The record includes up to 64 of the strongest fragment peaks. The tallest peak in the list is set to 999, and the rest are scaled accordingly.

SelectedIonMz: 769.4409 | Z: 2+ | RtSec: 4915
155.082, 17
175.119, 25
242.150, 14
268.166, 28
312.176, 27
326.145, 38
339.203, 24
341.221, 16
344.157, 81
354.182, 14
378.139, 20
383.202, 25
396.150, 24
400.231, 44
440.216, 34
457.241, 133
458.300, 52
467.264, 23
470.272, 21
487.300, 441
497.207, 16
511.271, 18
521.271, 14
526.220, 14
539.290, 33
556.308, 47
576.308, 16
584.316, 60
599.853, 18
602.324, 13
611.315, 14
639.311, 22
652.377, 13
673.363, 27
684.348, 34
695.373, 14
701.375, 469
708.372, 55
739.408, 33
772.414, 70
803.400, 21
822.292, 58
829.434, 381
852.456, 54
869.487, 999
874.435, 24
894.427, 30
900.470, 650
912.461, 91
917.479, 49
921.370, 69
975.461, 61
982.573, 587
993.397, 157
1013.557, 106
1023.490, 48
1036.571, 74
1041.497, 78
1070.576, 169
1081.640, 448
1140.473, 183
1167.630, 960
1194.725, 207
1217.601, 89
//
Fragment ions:
* 175.119 = y1
* 487.300 = y4
* 602.324 = y5
* 673.363 = y6
* 869.487 = y8
* 982.573 = y9
* 1081.640 = y10
* 1194.725 = y11
* 344.157 = b3
* 457.241 = b4
* 556.308 = b5
* 470.272 = y4-NH3
* 584.316 = y5-H2O
* 852.456 = y8-NH3
* 326.145 = b3-H2O
* 440.216 = b4-NH3
* 242.150 = internal QL
* 268.166 = internal PVA
* 341.221 = internal QLV
Match: NTQLVLPVADPSKR
Posterior probability: 99%
Mods: none
Formula: C67H116N20O21
Cleavages seen: 8 of 13
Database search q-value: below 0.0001
Observed mass: 1536.867 Da
Order taken from the database: N1-Q3, P7-V8, P11-K13

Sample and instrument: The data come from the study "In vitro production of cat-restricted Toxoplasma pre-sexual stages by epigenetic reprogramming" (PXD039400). The study's record names Homo sapiens and Toxoplasma gondii RH. Proteins were subjected to digestion with trypsin. Note that the instrument was Q Exactive HF.